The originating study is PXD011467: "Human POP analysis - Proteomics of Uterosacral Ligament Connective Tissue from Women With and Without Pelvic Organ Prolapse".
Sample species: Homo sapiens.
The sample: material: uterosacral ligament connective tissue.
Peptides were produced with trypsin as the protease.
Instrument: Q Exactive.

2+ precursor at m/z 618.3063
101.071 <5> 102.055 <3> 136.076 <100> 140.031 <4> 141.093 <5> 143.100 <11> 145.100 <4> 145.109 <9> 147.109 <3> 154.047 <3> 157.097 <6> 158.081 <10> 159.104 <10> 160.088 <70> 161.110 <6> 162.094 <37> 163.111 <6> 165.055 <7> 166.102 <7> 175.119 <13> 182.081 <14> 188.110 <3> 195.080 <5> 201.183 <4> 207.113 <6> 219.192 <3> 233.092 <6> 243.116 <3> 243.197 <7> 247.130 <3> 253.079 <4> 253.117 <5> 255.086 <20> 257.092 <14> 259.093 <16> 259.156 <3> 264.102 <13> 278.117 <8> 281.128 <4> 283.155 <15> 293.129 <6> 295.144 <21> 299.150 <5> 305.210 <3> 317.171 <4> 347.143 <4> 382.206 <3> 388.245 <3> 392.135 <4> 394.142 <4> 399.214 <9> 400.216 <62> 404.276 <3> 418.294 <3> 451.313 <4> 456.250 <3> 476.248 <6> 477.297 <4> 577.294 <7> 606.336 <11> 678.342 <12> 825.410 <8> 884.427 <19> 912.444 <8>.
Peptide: (itraq8)-TAEYDVAY (prob. 0.55); else something else (prob. 0.45)
Annotation: immonium E = 102.055; immonium Y = 136.076; y1 = 182.081; y2 = 253.117; intact tag = 305.210; b2 = 477.297; b3 = 606.336; b5 = 884.427